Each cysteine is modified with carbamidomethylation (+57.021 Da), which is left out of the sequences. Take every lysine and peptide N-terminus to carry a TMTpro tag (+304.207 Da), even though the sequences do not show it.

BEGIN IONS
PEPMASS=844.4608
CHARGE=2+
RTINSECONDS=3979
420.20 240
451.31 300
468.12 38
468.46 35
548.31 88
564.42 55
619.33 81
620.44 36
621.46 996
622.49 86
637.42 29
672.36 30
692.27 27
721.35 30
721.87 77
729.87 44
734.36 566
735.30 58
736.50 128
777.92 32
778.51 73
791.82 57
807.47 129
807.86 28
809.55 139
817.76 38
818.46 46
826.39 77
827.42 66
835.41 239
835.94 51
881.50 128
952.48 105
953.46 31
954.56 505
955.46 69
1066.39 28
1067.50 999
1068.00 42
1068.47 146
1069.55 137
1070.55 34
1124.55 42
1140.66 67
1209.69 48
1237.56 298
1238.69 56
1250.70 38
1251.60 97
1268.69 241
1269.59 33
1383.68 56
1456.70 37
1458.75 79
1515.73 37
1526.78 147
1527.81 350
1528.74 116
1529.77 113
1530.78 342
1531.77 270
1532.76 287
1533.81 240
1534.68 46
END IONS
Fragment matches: 420.20 is b1; 451.31 is y1; 548.31 is b2; 564.42 is y2; 619.33 is b3; 620.44 is b3 iso1; 621.46 is y3; 622.49 is y3 iso1; 734.36 is b4; 735.30 is b4 iso1; 736.50 is y4; 807.47 is y5; 835.41 is prec-H2O++; 881.50 is b5; 952.48 is b6; 953.46 is b6 iso1; 954.56 is y6; 955.46 is y6 iso1; 1067.50 is b7; 1069.55 is y7; 1070.55 is y7 iso1; 1124.55 is b8; 1140.66 is y8; 1209.69 is a9; 1237.56 is b9; 1238.69 is b9 iso1; 1250.70 is y9-H2O; 1251.60 is y9-NH3; 1268.69 is y9; 1269.59 is y9 iso1
Possible sequences:
  DQADFADGLK - 0.99
PTMs: only the fixed ones
Elemental formula: C62[13C]14H120N14[15N]4O24
Theoretical neutral mass: 1686.9074 Da
Cleavages seen: 9 of 9
Organism: Streptomyces formicae
Precursor neutral mass: 1686.907 Da
Order not shown by the fragments: none

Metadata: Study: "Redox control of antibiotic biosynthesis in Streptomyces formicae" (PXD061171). Organism(s): Streptomyces formicae. Peptides were generated by digestion with trypsin. Fragmentation by CID; spectra measured on Orbitrap Eclipse. Expect fragment mass errors of up to 0.5 m/z.